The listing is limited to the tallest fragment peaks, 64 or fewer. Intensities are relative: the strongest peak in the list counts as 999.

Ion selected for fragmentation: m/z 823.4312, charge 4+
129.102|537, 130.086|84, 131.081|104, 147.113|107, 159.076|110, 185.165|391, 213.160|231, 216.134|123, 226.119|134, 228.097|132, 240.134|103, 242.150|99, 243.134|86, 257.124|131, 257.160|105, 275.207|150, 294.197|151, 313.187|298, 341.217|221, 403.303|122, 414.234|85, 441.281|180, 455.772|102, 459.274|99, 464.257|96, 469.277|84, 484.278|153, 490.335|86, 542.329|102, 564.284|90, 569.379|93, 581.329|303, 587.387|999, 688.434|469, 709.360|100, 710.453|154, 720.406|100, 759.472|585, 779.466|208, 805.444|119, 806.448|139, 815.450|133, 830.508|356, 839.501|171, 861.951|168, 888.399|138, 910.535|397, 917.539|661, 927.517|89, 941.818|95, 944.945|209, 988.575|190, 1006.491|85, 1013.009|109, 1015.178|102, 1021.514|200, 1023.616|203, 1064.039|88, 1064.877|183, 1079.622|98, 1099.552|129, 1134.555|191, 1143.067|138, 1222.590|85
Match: VLQQKLEAIEDDSVKETDSSSASAATPSKKK
Probability correct: 0.99
Modified residues: none | Calculated mass: 3289.6889 Da | Share of listed intensity explained: 73% | Cleavages seen: 19 of 30 | Organism: Homo sapiens | Neutral mass: 3289.696 Da
Peak identities:
129.102: y1-H2O
130.086: y1-NH3
131.081: internal SA-CO
147.113: y1
159.076: internal SA
185.165: a2
213.160: b2
216.134: internal SK
242.150: internal LQ
243.134: internal LE
257.124: internal QQ
257.160: internal QK
275.207: y2
294.197: y5^2
313.187: internal PSK
341.217: b3
403.303: y3
414.234: internal TPSK
441.281: a4
455.772: b8^2
459.274: y9^2
469.277: b4
490.335: y4
569.379: y5-H2O
587.387: y5
688.434: y6
710.453: b6
759.472: y7
830.508: y8
839.501: b7
861.951: y17^2
910.535: b8
917.539: y9
988.575: y10
1013.009: b18-NH3^2
1021.514: b18^2
1023.616: b9
1099.552: b20-H2O^2
1143.067: b21-H2O^2
1222.590: b23-NH3^2

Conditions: The sample originates from Homo sapiens. Protease for the digest: trypsin. Note that fragmentation was by HCD.